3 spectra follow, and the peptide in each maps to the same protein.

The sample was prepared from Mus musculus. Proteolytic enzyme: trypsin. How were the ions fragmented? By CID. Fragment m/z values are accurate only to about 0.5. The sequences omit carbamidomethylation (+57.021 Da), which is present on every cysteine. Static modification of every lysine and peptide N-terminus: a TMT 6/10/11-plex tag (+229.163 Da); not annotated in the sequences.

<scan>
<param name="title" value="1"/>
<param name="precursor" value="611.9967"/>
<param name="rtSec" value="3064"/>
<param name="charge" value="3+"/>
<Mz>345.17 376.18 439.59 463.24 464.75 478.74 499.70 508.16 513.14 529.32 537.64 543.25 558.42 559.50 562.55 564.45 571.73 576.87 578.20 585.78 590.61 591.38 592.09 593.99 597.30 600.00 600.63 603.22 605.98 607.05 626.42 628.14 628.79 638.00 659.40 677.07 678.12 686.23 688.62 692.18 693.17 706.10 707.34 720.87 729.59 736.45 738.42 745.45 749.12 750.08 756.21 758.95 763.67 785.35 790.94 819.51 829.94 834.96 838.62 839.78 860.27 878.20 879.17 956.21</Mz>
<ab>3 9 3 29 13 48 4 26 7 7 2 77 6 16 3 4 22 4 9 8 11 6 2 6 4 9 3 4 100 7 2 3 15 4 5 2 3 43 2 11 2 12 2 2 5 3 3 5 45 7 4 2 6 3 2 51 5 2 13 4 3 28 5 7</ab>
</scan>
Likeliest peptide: DLTFLHEGNDSK
Confidence: secure
Ions assigned:
605.98,parent-H2O+++
543.25,b7++
819.51,b5
478.74,b6++
749.12,y5
686.23,b10++
463.24,y2
878.20,y6
508.16,y7++
571.73,b8++
628.79,b9++
706.10,b4
692.18,y4
376.18,y1
578.20,y3
750.08,y5 M+1
879.17,y6 M+1
745.45,y11++
345.17,b1
693.17,y4 M+1

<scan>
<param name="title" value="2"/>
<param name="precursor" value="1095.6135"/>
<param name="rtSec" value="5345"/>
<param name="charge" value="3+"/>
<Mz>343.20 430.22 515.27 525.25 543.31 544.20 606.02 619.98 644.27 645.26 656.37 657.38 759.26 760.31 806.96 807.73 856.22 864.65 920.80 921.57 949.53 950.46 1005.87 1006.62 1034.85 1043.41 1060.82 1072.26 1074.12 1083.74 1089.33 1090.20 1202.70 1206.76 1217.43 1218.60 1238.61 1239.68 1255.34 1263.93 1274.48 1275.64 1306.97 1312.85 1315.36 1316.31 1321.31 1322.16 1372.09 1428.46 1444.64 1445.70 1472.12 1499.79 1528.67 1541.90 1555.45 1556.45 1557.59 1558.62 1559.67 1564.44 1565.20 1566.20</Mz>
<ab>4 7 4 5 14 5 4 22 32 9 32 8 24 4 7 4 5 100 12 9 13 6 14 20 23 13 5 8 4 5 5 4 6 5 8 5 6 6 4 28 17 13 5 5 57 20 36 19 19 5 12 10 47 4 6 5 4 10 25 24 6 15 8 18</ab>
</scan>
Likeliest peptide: ISILPQKPYNDIGIGQSQDDSIVGLR
Confidence: secure
Ions assigned:
864.65,b11++
1315.36,y22++
1472.12,y25++
1321.31,b20++
644.27,y6
656.37,b4
1263.93,b19++
1557.59,y15
759.26,y7
1558.62,y15 M+1
1034.85,b15++
619.98,b7++
1372.09,y23++
1274.48,y12
1005.87,b14++
543.31,b3
949.53,b13++
1275.64,y12 M+1
1444.64,y14
920.80,b12++
1445.70,y14 M+1
645.26,y6 M+1
1217.43,y11
657.38,b4 M+1
430.22,b2
806.96,b10++
1202.70,y20++
1238.61,b7
1239.68,b7 M+1
1218.60,y11 M+1
525.25,b3-H2O
544.20,b3 M+1
343.20,b1
760.31,y7 M+1
515.27,a3

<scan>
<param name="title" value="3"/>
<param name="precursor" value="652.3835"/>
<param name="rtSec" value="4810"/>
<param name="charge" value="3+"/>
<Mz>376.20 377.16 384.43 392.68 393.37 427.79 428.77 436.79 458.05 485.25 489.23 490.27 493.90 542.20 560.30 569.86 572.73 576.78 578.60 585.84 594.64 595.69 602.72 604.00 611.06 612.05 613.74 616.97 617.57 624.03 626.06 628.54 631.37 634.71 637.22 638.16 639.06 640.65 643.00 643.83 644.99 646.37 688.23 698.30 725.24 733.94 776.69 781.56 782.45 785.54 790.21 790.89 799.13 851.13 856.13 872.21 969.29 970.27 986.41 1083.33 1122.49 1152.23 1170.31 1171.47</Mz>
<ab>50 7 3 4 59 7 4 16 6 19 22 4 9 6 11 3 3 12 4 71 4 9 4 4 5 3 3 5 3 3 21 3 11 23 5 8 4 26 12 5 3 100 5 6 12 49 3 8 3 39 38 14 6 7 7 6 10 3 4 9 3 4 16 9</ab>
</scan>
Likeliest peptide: DLPPFGINSPQALK
Confidence: secure
Ions assigned:
646.37,parent-H2O+++
585.84,b9++
393.37,y5++
376.20,y1
733.94,b12++
785.54,y5
790.21,b13++
634.71,b10++
489.23,y2
1170.31,b9
436.79,y6++
576.78,b9-H2O++
560.30,y3
969.29,b7 or y7-NH3
493.90,y7++
1171.47,b9 M+1
1083.33,b8
781.56,b13-H2O++
377.16,y1 M+1
698.30,b11++
458.05,b2
688.23,y4
986.41,y7
490.27,y2 M+1

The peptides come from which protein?
Rap guanine nucleotide exchange factor 2 (Rapgef2, Q8CHG7).

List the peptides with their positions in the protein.
ISILPQKPYNDIGIGQSQDDSIVGLR (542-567), DLTFLHEGNDSK (876-887), DLPPFGINSPQALK (1071-1084).

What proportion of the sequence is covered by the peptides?
Of the 1496 residues in the protein, the peptides cover 52, or 3%.